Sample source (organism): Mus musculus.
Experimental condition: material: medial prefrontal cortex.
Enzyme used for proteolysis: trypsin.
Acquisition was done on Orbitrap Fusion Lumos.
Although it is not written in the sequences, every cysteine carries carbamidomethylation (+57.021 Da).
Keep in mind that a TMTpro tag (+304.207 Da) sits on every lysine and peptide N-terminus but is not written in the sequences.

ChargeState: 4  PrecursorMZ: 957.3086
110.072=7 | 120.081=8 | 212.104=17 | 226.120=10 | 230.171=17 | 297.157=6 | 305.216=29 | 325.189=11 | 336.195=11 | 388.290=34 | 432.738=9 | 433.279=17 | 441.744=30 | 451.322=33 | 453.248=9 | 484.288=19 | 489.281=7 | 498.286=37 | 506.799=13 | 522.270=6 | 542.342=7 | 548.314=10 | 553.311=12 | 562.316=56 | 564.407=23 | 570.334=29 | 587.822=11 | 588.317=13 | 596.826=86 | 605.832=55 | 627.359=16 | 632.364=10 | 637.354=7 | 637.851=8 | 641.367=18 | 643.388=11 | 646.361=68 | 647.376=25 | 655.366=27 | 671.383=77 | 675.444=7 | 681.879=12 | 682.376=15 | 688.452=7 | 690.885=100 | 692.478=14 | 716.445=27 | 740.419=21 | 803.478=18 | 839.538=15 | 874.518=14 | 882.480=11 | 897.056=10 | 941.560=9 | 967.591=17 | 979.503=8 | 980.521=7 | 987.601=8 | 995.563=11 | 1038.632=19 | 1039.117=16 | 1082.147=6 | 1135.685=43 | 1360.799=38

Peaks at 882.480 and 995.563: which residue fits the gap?
The peaks are 113.083 apart, matching leucine or isoleucine (L/I) with residue mass 113.084.

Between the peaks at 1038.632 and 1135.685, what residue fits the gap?
Observed difference: 97.053. Matching residue: proline (P). Residue mass: 97.053.

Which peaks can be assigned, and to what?
- 690.885: b10++
- 596.826: b8-H2O++
- 671.383: b3
- 646.361: b9-H2O++
- 562.316: b7++
- 605.832: b8++
- 1135.685: y8
- 1360.799: y10
- 498.286: b6++
- 451.322: y1
- 441.744: b5++
- 570.334: b2
- 305.216: cleaved tag
- 655.366: b9++
- 716.445: int(PWK)
- 564.407: y2
- 740.419: b11++
- 1038.632: y7
- 803.478: int(SPWK)
- 967.591: y6
- 433.279: b1
- 212.104: int(PN)
- 682.376: b10-NH3++
- 839.538: y4
- 681.879: b10-H2O++
- 553.311: b2-NH3
- 643.388: a3
- 882.480: b5
- 325.189: int(PNL)
- 995.563: b6
- 336.195: b3++
- 226.120: int(PQ)
- 897.056: y11++
- 432.738: b5-H2O++
- 453.248: int(PNLQ)
- 941.560: int(PWKPQ)
- 120.081: imm F
- 489.281: b6-H2O++
- 542.342: a2
- 110.072: imm H
- 675.444: y3-NH3
- 1082.147: y14++
- 522.270: int(PQPAGA)
- 297.157: int(QPA)

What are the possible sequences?
QHTPNLQSVAVLASPWKPQPAGAFQLK [confident, 99%]

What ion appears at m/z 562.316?
Peak at m/z 562.316, assigned b7++: the first 7 residues (QHTPNLQ), charge 2+.

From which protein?
RIKEN cDNA D430041D05 gene (D430041D05Rik, A0A2R8VKG2), residues 1167 to 1193 (other genes whose proteins hold it: 1).

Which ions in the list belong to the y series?
y1, y2, y4, y6, y7, y8, y10, y11 and y14.

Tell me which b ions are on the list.
b1, b2, b3, b5, b6, b7, b8, b9, b10 and b11.